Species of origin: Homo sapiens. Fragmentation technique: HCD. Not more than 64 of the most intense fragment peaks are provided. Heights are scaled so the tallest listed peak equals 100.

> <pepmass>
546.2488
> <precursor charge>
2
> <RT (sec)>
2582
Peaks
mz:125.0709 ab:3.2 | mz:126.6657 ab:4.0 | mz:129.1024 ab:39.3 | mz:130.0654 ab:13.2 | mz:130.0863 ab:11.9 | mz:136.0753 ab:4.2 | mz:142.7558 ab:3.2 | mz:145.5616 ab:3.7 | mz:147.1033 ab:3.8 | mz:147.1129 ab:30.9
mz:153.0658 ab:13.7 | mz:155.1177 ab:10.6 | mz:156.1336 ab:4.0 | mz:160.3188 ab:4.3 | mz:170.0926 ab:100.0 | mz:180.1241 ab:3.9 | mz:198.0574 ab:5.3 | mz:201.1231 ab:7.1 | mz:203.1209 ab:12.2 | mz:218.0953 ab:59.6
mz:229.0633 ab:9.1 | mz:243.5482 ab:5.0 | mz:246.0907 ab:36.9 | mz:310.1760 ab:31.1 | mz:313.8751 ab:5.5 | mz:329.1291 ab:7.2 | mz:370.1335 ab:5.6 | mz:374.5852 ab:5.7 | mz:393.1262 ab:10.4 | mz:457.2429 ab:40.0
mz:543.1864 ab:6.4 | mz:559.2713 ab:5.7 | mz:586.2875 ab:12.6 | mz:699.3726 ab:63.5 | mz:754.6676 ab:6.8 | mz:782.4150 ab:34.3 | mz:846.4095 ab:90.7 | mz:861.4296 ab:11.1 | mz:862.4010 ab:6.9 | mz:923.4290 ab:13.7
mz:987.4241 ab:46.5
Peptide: NMM[+15.9949]LEFYK
ID confidence: 0.99
Modifications: oxidation on M3
Precursor mass error: +0.3 ppm
Residues the ladder does not order: N1-M2
Peak labels: y1 147.11; y2 310.18; y3 457.24; y4 586.29; y5 699.37; y6 846.41; b2 246.09; b3 393.13; y1-H2O 129.10; y1-NH3 130.09; b2-NH3 229.06; b3-CH4SO 329.13; a2 218.10; Y immonium 136.08